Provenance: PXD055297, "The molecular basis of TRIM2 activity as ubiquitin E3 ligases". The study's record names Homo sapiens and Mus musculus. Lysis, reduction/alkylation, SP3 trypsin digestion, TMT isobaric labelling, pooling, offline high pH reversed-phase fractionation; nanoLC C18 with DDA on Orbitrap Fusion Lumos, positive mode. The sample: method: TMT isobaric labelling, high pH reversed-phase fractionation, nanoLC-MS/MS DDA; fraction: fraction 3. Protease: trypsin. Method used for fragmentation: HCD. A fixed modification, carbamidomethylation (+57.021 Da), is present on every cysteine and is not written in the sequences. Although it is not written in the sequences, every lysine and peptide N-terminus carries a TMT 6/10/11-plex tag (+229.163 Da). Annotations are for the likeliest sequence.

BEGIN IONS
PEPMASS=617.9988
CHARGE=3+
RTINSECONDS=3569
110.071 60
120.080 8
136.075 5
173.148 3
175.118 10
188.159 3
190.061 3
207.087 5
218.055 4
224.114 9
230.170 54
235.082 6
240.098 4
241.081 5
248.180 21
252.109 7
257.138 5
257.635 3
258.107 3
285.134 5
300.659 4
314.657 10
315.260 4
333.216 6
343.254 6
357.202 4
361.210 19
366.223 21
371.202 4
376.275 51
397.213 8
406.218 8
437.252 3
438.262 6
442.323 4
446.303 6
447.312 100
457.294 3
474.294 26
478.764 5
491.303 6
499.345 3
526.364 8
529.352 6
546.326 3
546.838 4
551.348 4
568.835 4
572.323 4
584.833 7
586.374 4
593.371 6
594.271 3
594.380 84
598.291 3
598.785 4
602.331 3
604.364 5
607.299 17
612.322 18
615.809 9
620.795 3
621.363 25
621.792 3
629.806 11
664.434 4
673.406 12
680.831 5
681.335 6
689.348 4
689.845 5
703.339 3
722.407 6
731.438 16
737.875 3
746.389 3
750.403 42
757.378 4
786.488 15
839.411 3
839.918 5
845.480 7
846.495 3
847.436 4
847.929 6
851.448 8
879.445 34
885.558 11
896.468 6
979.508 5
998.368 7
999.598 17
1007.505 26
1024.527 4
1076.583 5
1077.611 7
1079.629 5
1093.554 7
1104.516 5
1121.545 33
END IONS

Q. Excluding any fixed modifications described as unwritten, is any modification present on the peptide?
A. No reportable modification.

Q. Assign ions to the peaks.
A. 376.28 -> y(1), 447.31 -> y(2), 594.38 -> y(3), 731.44 -> y(4), 366.22 -> y(4)^2, 845.48 -> y(5), 689.85 -> y(9)^2, 746.39 -> y(10)^2, 361.21 -> b(1), 474.29 -> b(2), 621.36 -> b(3), 750.40 -> b(4), 879.45 -> b(5), 1007.51 -> b(6), 1121.55 -> b(7), 629.81 -> b(8)^2, 703.34 -> b(9)^2, 478.76 -> y(6)-17^2, 681.34 -> y(9)-17^2, 737.88 -> y(10)-17^2, 1104.52 -> b(7)-17, 620.80 -> b(8)-18^2, 333.22 -> a(1), 446.30 -> a(2), 593.37 -> a(3), 722.41 -> a(4), 851.45 -> a(5), 979.51 -> a(6), 1093.55 -> a(7), 612.32 -> parent-17^3, 224.11 -> internal NH-28, 240.10 -> internal EQ-18, 252.11 -> internal NH, 257.14 -> internal HF-28, 258.11 -> internal EQ, 285.13 -> internal HF, 110.07 -> immonium H, 120.08 -> immonium F, 230.17 -> cleaved tag

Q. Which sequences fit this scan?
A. MLFEEQNHFAK, almost certain

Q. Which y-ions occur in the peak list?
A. y1, y2, y3, y4, y5, y9 and y10.

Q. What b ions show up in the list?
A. b1, b2, b3, b4, b5, b6, b7, b8 and b9.

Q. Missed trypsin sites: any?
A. No.